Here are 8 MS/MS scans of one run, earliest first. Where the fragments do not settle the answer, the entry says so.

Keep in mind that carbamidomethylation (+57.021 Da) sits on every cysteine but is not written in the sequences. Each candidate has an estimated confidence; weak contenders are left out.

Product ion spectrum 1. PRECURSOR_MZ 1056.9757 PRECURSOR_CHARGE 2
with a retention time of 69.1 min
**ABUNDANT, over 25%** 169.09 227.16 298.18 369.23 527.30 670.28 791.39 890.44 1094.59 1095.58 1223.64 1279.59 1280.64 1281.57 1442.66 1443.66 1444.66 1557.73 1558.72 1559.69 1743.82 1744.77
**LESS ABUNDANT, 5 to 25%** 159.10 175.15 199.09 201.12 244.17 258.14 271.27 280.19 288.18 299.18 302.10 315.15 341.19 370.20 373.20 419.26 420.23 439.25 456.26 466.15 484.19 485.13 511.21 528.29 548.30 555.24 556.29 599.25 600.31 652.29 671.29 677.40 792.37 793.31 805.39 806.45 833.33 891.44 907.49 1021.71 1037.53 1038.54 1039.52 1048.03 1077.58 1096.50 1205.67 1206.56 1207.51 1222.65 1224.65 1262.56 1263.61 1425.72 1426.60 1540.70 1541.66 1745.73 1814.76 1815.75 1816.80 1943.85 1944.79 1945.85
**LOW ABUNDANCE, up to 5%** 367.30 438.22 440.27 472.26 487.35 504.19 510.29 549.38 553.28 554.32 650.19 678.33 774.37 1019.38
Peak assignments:
| m/z | ion |
|---|---|
| 175.15 | y1 |
| 288.18 | y2 |
| 419.26 | y3 |
| 548.30 | y4 |
| 677.40 | y5 |
| 791.39 | y6 |
| 1037.53 | y8 |
| 1094.59 | y9 |
| 1223.64 | y10 |
| 1280.64 | y11 |
| 1443.66 | y12 |
| 1558.72 | y13 |
| 1744.77 | y14 |
| 1815.75 | y15 |
| 1944.79 | y16 |
| 1021.71 | y17++ |
| 169.09 | b2 |
| 298.18 | b3 |
| 369.23 | b4 |
| 555.24 | b5 |
| 670.28 | b6 |
| 833.33 | b7 |
| 1019.38 | b9 |
| 271.27 | y2-NH3 |
| 774.37 | y6-NH3 |
| 1077.58 | y9-NH3 |
| 1262.56 | y11-H2O |
| 1425.72 | y12-H2O |
| 1540.70 | y13-H2O |
| 1541.66 | y13-NH3 |
| 280.19 | b3-H2O |
| 652.29 | b6-H2O |
| 341.19 | a4 |
| 527.30 | a5 |
| 805.39 | a7 |
| 890.44 | b8 or y7 |
| 1205.67 | y10-H2O or b11-H2O |
| 1048.03 | prec-H2O++ |
| 159.10 | immonium W |
| 370.20 | b4 13C |
| 420.23 | y3 13C |
| 549.38 | y4 13C |
| 556.29 | b5 13C |
| 671.29 | b6 13C |
| 792.37 | y6 13C |
| 1038.54 | y8 13C |
| 1095.58 | y9 13C |
| 1224.65 | y10 13C |
| 1281.57 | y11 13C |
| 1444.66 | y12 13C |
| 1559.69 | y13 13C |
| 1745.73 | y14 13C |
| 1816.80 | y15 13C |
| 1945.85 | y16 13C |
Rank 1: APEAWDYGQ[Deamidated]GFVNEEMIR - toss-up, 50%; else APEAWDYGQGFVN[Deamidated]EEMIR - toss-up, 40%
Species: Homo sapiens

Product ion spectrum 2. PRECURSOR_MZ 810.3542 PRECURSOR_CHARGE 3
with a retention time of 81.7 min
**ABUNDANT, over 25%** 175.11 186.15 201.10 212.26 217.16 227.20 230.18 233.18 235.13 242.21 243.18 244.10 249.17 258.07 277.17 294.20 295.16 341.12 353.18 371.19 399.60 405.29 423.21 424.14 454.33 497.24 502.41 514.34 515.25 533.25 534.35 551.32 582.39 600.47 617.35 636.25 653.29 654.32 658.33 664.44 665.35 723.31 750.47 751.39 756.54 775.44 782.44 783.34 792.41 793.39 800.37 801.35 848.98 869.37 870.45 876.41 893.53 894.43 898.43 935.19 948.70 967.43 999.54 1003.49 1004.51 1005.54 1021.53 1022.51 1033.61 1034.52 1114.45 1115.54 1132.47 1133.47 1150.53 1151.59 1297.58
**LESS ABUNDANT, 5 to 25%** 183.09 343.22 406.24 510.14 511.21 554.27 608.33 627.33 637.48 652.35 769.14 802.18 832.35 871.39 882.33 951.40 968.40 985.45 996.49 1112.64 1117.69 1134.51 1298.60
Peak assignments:
| m/z | ion |
|---|---|
| 294.20 | y2 |
| 423.21 | y3 |
| 212.26 | y3++ |
| 551.32 | y4 |
| 664.44 | y5 |
| 792.41 | y6 |
| 893.53 | y7 |
| 1021.53 | y8 |
| 1150.53 | y9 |
| 1297.58 | y10 |
| 186.15 | b3 |
| 371.19 | b5 |
| 652.35 | b7 |
| 751.39 | b8 |
| 898.43 | b9 |
| 985.45 | b10 |
| 1132.47 | b11 |
| 769.14 | b14++ |
| 353.18 | b5-H2O |
| 554.27 | b7-H3PO4 |
| 653.29 | b8-H3PO4 |
| 800.37 | b9-H3PO4 |
| 343.22 | a5 |
| 723.31 | a8 or y11++ |
| 654.32 | b8-H3PO4 13C |
| 665.35 | y5 13C |
| 793.39 | y6 13C |
| 894.43 | y7 13C |
| 1022.51 | y8 13C |
| 1151.59 | y9 13C |
| 1298.60 | y10 13C |
Rank 1: AGGANS[Phospho]NVFSM[Oxidation]FEQTQIQEFK - likely, 75%; else AGGANSNVFS[Phospho]M[Oxidation]FEQTQIQEFK - long shot, 20%
Species: Homo sapiens

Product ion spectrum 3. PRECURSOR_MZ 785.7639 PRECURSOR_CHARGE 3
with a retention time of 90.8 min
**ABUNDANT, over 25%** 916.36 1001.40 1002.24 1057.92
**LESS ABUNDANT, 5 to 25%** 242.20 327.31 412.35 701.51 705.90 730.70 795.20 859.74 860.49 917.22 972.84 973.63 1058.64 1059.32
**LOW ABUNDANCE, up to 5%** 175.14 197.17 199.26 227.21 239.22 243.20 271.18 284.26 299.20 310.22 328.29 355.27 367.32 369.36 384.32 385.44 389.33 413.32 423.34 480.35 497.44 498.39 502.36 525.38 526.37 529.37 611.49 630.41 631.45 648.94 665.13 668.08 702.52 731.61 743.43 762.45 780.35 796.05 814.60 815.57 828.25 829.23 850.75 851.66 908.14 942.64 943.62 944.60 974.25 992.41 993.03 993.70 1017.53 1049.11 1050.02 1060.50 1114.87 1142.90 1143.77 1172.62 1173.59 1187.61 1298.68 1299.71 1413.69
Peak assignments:
| m/z | ion |
|---|---|
| 630.41 | y5 |
| 701.51 | y6 |
| 814.60 | y7 |
| 942.64 | y8 |
| 972.84 | y16++ |
| 1001.40 | y17++ |
| 1057.92 | y18++ |
| 1142.90 | y20++ |
| 242.20 | b3 |
| 355.27 | b4 |
| 412.35 | b5 |
| 1413.69 | b13 |
| 828.25 | b15++ |
| 327.31 | a4 |
| 413.32 | b5 13C |
| 631.45 | y5 13C |
| 702.52 | y6 13C |
| 815.57 | y7 13C |
| 943.62 | y8 13C |
Rank 1: AGLLGTLEEM[Oxidation]RD[Dehydrated]EKLAQLITR - toss-up, 45%; else AGLLGTLEEM[Oxidation]RDE[Dehydrated]KLAQLITR - long shot, 15%; else AGLLGT[Dehydrated]LEEM[Oxidation]RDEKLAQLITR - long shot, 15%; else AGLLGTLE[Dehydrated]EM[Oxidation]RDEKLAQLITR - long shot, 10%

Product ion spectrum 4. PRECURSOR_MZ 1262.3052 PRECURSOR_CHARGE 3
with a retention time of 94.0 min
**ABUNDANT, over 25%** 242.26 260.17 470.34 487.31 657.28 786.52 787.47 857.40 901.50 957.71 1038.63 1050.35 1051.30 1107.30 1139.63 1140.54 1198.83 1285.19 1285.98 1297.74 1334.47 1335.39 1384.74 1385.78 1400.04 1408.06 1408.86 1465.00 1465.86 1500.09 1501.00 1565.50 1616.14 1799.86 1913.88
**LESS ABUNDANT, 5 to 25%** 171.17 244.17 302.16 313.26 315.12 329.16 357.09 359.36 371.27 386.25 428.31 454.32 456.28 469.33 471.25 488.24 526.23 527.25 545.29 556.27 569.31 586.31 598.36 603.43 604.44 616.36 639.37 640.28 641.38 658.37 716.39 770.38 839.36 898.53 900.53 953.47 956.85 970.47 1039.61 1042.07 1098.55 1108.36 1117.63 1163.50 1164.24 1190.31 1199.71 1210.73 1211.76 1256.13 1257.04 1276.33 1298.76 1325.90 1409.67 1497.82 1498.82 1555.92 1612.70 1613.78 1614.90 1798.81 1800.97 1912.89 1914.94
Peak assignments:
| m/z | ion |
|---|---|
| 260.17 | y2 |
| 359.36 | y3 |
| 487.31 | y4 |
| 244.17 | y4++ |
| 586.31 | y5 |
| 786.52 | y7 |
| 901.50 | y8 |
| 1038.63 | y9 |
| 1139.63 | y10 |
| 1210.73 | y11 |
| 1297.74 | y12 |
| 1384.74 | y13 |
| 1497.82 | y14 |
| 1612.70 | y15 |
| 1798.81 | y17 |
| 1913.88 | y18 |
| 957.71 | y18++ |
| 1050.35 | y20++ |
| 1107.30 | y21++ |
| 1163.50 | y22++ |
| 1285.19 | y25++ |
| 1334.47 | y26++ |
| 1408.06 | y27++ |
| 1465.00 | y28++ |
| 171.17 | b2 |
| 242.26 | b3 |
| 313.26 | b4 |
| 428.31 | b5 |
| 556.27 | b6 |
| 857.40 | b9 |
| 970.47 | b10 |
| 1117.63 | b11 |
| 469.33 | y4-H2O |
| 470.34 | y4-NH3 |
| 569.31 | y5-NH3 |
| 1190.31 | y23-H2O++ |
| 1276.33 | y25-H2O++ |
| 839.36 | b9-H2O |
| 953.47 | b10-NH3 |
| 329.16 | y6++ or b7++ |
| 639.37 | b7-H2O or y6-H2O |
| 657.28 | b7 or y6 |
| 1500.09 | b30++ or y29++ |
| 1039.61 | y9 13C |
| 1298.76 | y12 13C |
| 1385.78 | y13 13C |
| 1498.82 | y14 13C |
| 1613.78 | y15 13C |
| 1914.94 | y18 13C |
Rank 1: GLAADQTEALFVGDAILSVN[Deamidated]GEDLSSATHDEAVQVLK - long shot, 30%

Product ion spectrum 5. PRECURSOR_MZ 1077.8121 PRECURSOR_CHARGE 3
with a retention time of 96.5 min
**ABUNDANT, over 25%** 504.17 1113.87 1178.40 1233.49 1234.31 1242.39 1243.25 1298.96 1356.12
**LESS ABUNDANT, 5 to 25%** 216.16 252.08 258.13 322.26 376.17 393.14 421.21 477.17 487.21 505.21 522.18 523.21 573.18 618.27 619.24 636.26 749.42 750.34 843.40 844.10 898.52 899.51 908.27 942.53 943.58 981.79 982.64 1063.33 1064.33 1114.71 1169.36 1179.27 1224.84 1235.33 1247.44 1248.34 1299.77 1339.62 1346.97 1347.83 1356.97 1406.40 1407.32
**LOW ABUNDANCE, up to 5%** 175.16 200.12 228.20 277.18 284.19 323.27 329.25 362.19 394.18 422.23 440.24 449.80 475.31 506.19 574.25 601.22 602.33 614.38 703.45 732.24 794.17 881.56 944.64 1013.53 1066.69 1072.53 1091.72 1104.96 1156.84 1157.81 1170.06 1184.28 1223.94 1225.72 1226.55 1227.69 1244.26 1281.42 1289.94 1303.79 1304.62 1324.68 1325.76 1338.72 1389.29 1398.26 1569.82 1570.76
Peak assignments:
| m/z | ion |
|---|---|
| 175.16 | y1 |
| 322.26 | y2 |
| 614.38 | y4 |
| 898.52 | y6 |
| 1013.53 | y7 |
| 794.17 | y12++ |
| 981.79 | y15++ |
| 1063.33 | y16++ |
| 1113.87 | y17++ |
| 1178.40 | y18++ |
| 1242.39 | y19++ |
| 1298.96 | y20++ |
| 1356.12 | y21++ |
| 1406.40 | y22++ |
| 258.13 | b2 |
| 421.21 | b3 |
| 522.18 | b4 |
| 636.26 | b5 |
| 749.42 | b6 |
| 1338.72 | y10-H2O |
| 1169.36 | y18-H2O++ |
| 504.17 | b4-H2O |
| 618.27 | b5-H2O |
| 393.14 | a3 |
| 422.23 | b3 13C |
| 523.21 | b4 13C |
| 750.34 | b6 13C |
| 899.51 | y6 13C |
Rank 1: CN[Ammonia-loss]YTNIQETYFEVTELTEDQRYEFR - likely, 75%

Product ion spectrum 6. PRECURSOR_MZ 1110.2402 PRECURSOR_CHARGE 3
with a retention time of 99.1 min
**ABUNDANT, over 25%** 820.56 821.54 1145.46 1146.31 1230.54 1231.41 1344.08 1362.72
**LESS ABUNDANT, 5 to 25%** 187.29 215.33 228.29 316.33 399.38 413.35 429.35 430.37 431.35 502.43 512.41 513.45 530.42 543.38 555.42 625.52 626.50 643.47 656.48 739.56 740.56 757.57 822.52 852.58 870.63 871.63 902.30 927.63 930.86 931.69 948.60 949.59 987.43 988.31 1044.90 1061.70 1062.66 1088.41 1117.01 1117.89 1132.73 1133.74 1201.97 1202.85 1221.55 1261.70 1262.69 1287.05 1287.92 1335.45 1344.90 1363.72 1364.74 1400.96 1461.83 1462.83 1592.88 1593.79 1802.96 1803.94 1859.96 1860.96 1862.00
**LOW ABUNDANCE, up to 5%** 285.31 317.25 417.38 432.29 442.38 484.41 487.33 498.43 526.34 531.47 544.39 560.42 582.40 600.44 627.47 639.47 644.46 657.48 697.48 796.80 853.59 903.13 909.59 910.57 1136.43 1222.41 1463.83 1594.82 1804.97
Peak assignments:
| m/z | ion |
|---|---|
| 543.38 | y4 |
| 600.44 | y5 |
| 1287.05 | y27++ |
| 442.38 | b9++ |
| 1230.54 | b26++ |
| 820.56 | b26+++ |
| 526.34 | y4-NH3 |
| 582.40 | y5-H2O |
Rank 1: DGGAEAPRESRPAEVPAEGLVNGAGAPGGGGVRLR at M+2 - very likely, 90%
Chemical formula: C138H228N48O48
Species: Homo sapiens
Order not shown by the fragments: D1-R8, S10-A26, P27-G30, V32-R35

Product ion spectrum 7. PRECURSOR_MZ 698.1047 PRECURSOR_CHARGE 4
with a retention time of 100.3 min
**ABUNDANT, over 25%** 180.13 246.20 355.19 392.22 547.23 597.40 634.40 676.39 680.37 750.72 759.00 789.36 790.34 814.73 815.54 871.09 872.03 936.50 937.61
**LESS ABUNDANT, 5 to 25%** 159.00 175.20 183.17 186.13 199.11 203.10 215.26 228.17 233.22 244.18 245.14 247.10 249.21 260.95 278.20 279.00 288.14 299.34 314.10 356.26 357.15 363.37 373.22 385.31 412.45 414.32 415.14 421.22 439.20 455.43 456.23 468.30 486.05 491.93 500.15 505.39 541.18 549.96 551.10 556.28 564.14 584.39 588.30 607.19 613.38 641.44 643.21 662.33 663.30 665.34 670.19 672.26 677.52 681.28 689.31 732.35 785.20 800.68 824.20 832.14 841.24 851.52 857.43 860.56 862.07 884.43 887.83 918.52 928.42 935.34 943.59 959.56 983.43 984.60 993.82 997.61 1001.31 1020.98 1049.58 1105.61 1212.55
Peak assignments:
| m/z | ion |
|---|---|
| 175.20 | y1 |
| 246.20 | y2 |
| 547.23 | y4 |
| 676.39 | y5 |
| 789.36 | y6 |
| 936.50 | y7 |
| 1049.58 | y8 |
| 392.22 | b3 |
| 750.72 | b13++ |
| 814.73 | b14++ |
| 871.09 | b15++ |
| 1001.31 | b17++ |
| 228.17 | y2-H2O |
| 665.34 | b11++ or y11-H2O++ |
| 918.52 | y7-H2O or b16-H2O++ |
| 159.00 | immonium W |
| 677.52 | y5 13C |
Rank 1: YDIMHLRPMGDLGQLLFLEWDAR - very likely, 90%
Chemical formula: C127H193N33O34S2
Order not shown by the fragments: Y1-I3, M4-G13, W20-D21

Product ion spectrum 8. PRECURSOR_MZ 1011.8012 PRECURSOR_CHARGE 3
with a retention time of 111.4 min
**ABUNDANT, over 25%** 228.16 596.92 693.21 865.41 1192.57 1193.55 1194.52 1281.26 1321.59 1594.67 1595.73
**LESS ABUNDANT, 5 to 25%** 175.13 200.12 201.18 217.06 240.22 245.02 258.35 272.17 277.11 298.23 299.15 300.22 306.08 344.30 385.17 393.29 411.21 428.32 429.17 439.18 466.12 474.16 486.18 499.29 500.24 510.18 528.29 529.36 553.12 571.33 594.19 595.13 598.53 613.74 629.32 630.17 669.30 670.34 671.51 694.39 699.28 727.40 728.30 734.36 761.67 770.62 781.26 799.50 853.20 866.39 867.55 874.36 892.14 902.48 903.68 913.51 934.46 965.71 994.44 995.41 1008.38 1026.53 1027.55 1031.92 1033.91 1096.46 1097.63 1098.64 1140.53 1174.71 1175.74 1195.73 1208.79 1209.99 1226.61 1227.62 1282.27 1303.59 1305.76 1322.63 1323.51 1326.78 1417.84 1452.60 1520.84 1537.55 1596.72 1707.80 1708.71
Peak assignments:
| m/z | ion |
|---|---|
| 175.13 | y1 |
| 306.08 | y2 |
| 466.12 | y3 |
| 594.19 | y4 |
| 693.21 | y5 |
| 865.41 | y7 |
| 994.44 | y8 |
| 1192.57 | y10 |
| 596.92 | y10++ |
| 1321.59 | y11 |
| 1537.55 | y13 |
| 1594.67 | y14 |
| 1707.80 | y15 |
| 228.16 | b2 |
| 299.15 | b3 |
| 428.32 | b4 |
| 499.29 | b5 |
| 669.30 | b7 |
| 913.51 | b9 |
| 1026.53 | b10 |
| 1097.63 | b11 |
| 1226.61 | b12 |
| 411.21 | b4-NH3 |
| 200.12 | a2 |
| 595.13 | y4 13C |
| 694.39 | y5 13C |
| 866.39 | y7 13C |
| 995.41 | y8 13C |
| 1027.55 | b10 13C |
| 1193.55 | y10 13C |
| 1227.62 | b12 13C |
| 1322.63 | y11 13C |
| 1595.73 | y14 13C |
| 1708.71 | y15 13C |
Rank 1: NLAEAVAEDLAEVLGSEEPTEGDVQCMR at M+1 - very likely, 90%
Chemical formula: C124H202N34O50S2
Species: Homo sapiens
Order not shown by the fragments: N1-L2, V6-A7, E8-D9, S16-E17, P19-T20, G22-D23

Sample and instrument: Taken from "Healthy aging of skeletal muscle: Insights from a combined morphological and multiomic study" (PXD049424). The sample is from Homo sapiens. Conditions of this sample: material: skeletal muscle biopsy; clinical group: healthy (no neuromuscular disorder); extract: whole tissue protein lysate, tryptic digest. Protease for the digest: trypsin. Tandem mass spectra were obtained on Orbitrap Fusion Lumos by means of HCD fragmentation. Fragment m/z values are accurate only to about 0.5.